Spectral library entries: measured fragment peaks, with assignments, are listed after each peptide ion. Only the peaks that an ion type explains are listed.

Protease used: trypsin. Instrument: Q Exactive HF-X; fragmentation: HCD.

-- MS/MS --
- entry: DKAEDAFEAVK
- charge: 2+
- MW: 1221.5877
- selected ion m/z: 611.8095
# m/z, Relative intensity, Annotation
102.057, 21, imm. E
120.083, 87, imm. F
129.104, 999, y1-18
130.088, 161, y1-17
147.115, 329, y1
173.095, 15, int. AE-28
200.142, 15, int. KA
201.090, 18, int. AE
226.121, 591, b2-18
227.104, 60, b2-17
228.174, 16, y2-18
244.132, 336, b2
246.184, 107, y2
277.122, 25, int. FE
287.175, 34, a3
297.160, 156, b3-18
298.144, 45, b3-17
315.170, 194, b3
316.119, 32, int. AED
317.222, 158, y3
348.159, 33, int. AFE
387.157, 23, int. AEDA
416.223, 23, a4
419.195, 19, int. AFEA
426.204, 27, b4-18
444.214, 84, b4
446.267, 81, y4
453.700, 41, b8^2
541.227, 15, b5-18
545.783, 19, y10-17^2
554.295, 221, y10^2
559.249, 55, b5
593.334, 70, y5
602.803, 109, p-18^2
603.302, 112, p-18^2 iso1
630.286, 29, b6
664.376, 174, y6
759.340, 19, b7-18
777.353, 33, b7
779.404, 216, y7
888.386, 18, b8-18
890.435, 54, y8-18
906.396, 67, b8
908.446, 423, y8
959.423, 26, b9-18
977.437, 99, b9
979.486, 880, y9
1076.496, 47, b10
Confidence: 0.99

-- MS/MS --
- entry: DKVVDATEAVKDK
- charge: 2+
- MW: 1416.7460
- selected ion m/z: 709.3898
# m/z, Relative intensity, Annotation
129.104, 526, y1-18
130.088, 38, y1-17
147.115, 120, y1
226.121, 519, b2-18
227.104, 36, b2-17
244.132, 673, b2
262.142, 250, y2
315.207, 137, a3
325.191, 346, b3-18
326.176, 75, b3-17
327.244, 46, int. KVV
343.202, 771, b3
372.230, 63, y3-18
390.240, 224, y3
414.277, 59, a4
425.249, 24, b4-17
442.271, 287, b4
489.305, 101, y4
557.299, 181, b5
560.350, 127, y5
587.828, 107, y11^2
628.345, 31, b6
636.337, 72, b12^2
651.878, 211, y12^2
689.394, 73, y6
700.385, 254, p-18^2
790.440, 149, y7
861.477, 333, y8
929.459, 114, b9
958.498, 30, y9-18
976.506, 646, y9
1028.541, 127, b10
1057.555, 53, y10-18
1075.576, 999, y10
1156.644, 44, b11
1157.621, 27, y11-17
1174.645, 479, y11
1271.653, 32, b12
Confidence: 0.99

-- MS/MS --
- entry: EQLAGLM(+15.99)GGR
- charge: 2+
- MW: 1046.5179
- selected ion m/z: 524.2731
# m/z, Relative intensity, Annotation
101.072, 95, imm. Q
102.057, 206, a1
175.121, 241, y1
230.116, 67, a2
240.101, 903, b2-18
241.083, 144, b2-17
258.112, 632, b2
289.165, 274, y3
353.186, 640, b3-18
436.203, 334, y4
481.243, 120, b5-18
542.312, 560, y6-64
549.287, 162, y5
606.311, 999, y6
613.349, 618, y7-64
677.349, 845, y7
726.435, 556, y8-64
790.434, 545, y8
Confidence: 0.99

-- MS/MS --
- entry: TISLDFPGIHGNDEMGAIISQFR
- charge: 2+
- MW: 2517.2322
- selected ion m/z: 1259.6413
# m/z, Relative intensity, Annotation
110.073, 71, imm. H
120.082, 250, imm. F
175.121, 140, y1
187.147, 126, a2
215.142, 91, b2
284.163, 79, b3-18
302.174, 77, b3
316.155, 79, int. SLD
530.288, 131, b5
537.285, 210, y4
650.371, 154, y5
659.347, 93, b6-18
677.355, 82, b6
763.461, 64, y6
787.883, 177, y14^2
891.503, 116, y8
912.947, 65, y17-17^2
921.463, 999, y17^2
985.987, 74, y18-18^2
994.999, 819, y18^2
1022.548, 72, y9
1052.511, 117, y19^2
1081.593, 173, b10
1109.048, 101, y20^2
1144.062, 77, y21-17^2
1151.606, 194, y10
1152.582, 352, y21^2
1250.634, 283, p-18^2
1367.685, 66, b13
1380.656, 94, y12
1437.698, 345, y13
1574.757, 418, y14
1841.921, 243, y17
Confidence: 0.99

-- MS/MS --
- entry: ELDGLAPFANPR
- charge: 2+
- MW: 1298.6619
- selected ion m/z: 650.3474
# m/z, Relative intensity, Annotation
215.142, 231, a2
225.126, 136, b2-18
243.136, 54, b2
272.176, 76, y2
340.155, 83, b3-18
351.196, 68, y6^2
397.176, 204, b4-18
415.188, 89, b4
457.253, 55, y4
500.279, 72, a5
510.263, 70, b5-18
528.273, 37, b5
604.326, 36, y5
701.382, 999, y6
772.420, 512, y7
885.506, 49, y8
942.527, 119, y9
1057.555, 183, y10
Confidence: 0.99